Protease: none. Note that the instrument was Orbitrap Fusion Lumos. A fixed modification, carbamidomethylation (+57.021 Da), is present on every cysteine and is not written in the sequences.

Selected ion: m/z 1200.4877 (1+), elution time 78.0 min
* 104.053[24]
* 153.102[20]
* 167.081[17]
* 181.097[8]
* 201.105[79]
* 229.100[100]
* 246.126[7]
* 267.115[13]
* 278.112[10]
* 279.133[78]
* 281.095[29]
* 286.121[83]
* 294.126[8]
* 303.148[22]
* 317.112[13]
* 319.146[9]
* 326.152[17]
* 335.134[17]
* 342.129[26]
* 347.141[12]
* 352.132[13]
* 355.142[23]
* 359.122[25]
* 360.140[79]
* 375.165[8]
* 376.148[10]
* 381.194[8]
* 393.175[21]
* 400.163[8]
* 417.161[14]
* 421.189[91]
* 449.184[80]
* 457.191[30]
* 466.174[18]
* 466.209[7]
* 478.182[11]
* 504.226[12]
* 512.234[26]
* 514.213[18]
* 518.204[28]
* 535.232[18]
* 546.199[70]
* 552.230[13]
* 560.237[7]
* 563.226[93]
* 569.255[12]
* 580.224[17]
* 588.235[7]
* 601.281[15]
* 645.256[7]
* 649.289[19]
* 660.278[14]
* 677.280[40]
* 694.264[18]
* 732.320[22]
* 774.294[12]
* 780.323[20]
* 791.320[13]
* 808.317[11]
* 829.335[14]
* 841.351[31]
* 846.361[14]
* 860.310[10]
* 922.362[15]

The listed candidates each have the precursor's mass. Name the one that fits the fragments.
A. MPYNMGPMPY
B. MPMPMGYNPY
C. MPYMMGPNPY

B, which is MPMPMGYNPY.

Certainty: 0.99
Marked peaks: 229.100 = b(2); 563.226 = internal-PMGYN; 286.121 = internal-PMG; 449.184 = internal-PMGY; 201.105 = a(2); 360.140 = b(3); 279.133 = y(2); 677.280 = internal-PMPMGY; 841.351 = y(7); 457.191 = b(4); 104.053 = Imm-M; 393.175 = y(3); 780.323 = a(7); 514.213 = internal-PMPMG; 466.174 = internal-MGYN; 326.152 = internal-PMP; 335.134 = internal-GYN; 922.362 = b(8); 417.161 = internal-MPMG; 660.278 = internal-PMGYNP; 352.132 = internal-MGY; 808.317 = b(7); 375.165 = y(3)-H2O; 560.237 = a(5); 588.235 = b(5); 645.256 = b(6)